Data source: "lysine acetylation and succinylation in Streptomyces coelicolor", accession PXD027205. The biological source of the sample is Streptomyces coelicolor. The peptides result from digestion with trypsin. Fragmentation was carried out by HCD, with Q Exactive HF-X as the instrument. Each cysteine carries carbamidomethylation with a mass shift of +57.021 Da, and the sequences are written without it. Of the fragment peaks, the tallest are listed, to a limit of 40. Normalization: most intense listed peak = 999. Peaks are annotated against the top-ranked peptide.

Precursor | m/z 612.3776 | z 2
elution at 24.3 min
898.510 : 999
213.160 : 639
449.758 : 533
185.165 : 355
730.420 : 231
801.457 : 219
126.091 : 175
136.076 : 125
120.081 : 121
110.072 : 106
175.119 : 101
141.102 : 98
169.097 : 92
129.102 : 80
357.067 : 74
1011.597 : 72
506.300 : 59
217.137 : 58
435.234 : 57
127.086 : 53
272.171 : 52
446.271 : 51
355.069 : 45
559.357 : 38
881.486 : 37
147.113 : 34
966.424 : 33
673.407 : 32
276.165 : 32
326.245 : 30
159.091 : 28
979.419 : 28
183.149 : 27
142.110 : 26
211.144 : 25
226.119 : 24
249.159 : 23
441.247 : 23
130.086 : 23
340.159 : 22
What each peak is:
| m/z | ion |
|---|---|
| 175.12 | y_1 +R |
| 276.17 | y_2 +T |
| 446.27 | y_3 +K(ac) |
| 559.36 | y_4 +L |
| 730.42 | y_6 +GN |
| 801.46 | y_7 +A |
| 898.51 | y_8 +P |
| 449.76 | y_8++ |
| 1011.60 | y_9 +I |
| 506.30 | y_9++ |
| 213.16 | b_2 +LV |
| 326.25 | b_3 +I |
| 881.49 | y_8-NH3 |
| 441.25 | y_8-NH3++ |
| 185.17 | a_2 |
| 141.10 | PA-CO internal |
| 169.10 | PA internal |
| 183.15 | IP-CO internal |
| 211.14 | IP internal |
| 226.12 | PAG internal |
| 340.16 | PAGN internal |
| 126.09 | Imm-K(ac)-NH3 |
Ranked matches:
1. LVIPAGNLK(ac)TR (very high)
PTMs: acetylation on K9 | Molecular formula: C55H98N16O15 | Precursor error: +0.7 ppm | Matched intensity: 80% | Backbone bonds with an ion: 8 of 10 | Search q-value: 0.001 | Organism: Streptomyces coelicolor | Residues the ladder does not order: L1-V2, G6-N7